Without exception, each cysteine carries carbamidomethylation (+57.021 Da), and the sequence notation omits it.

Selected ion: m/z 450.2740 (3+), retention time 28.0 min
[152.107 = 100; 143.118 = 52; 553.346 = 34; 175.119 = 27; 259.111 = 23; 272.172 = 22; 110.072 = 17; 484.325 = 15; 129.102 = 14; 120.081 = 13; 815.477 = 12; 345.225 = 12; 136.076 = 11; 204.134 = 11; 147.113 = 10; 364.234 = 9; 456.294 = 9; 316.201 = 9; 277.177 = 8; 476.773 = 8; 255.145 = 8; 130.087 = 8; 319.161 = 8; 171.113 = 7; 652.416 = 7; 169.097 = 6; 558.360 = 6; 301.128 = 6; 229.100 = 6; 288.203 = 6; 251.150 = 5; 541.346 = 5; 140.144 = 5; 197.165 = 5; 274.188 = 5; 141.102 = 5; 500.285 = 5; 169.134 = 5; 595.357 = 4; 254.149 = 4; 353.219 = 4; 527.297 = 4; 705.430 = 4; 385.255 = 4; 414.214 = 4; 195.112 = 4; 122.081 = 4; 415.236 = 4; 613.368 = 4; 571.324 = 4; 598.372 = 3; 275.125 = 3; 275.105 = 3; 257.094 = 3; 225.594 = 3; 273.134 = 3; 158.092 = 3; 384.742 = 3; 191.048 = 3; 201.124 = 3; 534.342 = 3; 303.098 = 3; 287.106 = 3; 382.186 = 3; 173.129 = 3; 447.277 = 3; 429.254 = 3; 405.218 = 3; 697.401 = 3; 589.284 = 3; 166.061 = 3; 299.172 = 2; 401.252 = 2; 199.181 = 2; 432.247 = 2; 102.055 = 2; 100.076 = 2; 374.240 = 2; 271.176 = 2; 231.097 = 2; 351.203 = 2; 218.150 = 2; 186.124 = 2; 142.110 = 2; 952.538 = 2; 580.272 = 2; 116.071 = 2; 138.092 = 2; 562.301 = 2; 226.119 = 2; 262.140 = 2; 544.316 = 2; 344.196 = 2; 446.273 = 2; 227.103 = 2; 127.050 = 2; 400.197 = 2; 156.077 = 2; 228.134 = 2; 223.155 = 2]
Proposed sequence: GIIIHYVPALPR (very strong)
Modifications: none; Monoisotopic mass: 1347.8027 Da; Error: -1.9 ppm; Intensity explained: 37%; Bonds covered: 9 of 11; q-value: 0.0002; Species: Escherichia coli; Order not fixed by the main ion series: G1-I2
Annotation:
imm(H) 110.072
imm(Y) 136.076
a2 143.118
y1-NH3 158.092
b2 171.113
y1 175.119
y2-NH3 255.145
y2 272.172
y5++ 277.177
int IIH 364.234
y3 385.255
int HYV 400.197
int IHY 414.214
y4 456.294
y8++ 476.773
int IIHY 527.297
b5 534.342
y5 553.346
y6 652.416
b6 697.401
y7 815.477
y8 952.538

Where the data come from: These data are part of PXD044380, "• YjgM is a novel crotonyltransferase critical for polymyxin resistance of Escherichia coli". Species of origin: Escherichia coli. Cleavage enzyme: trypsin. Peptides were fragmented with HCD and the spectra were recorded on Q Exactive.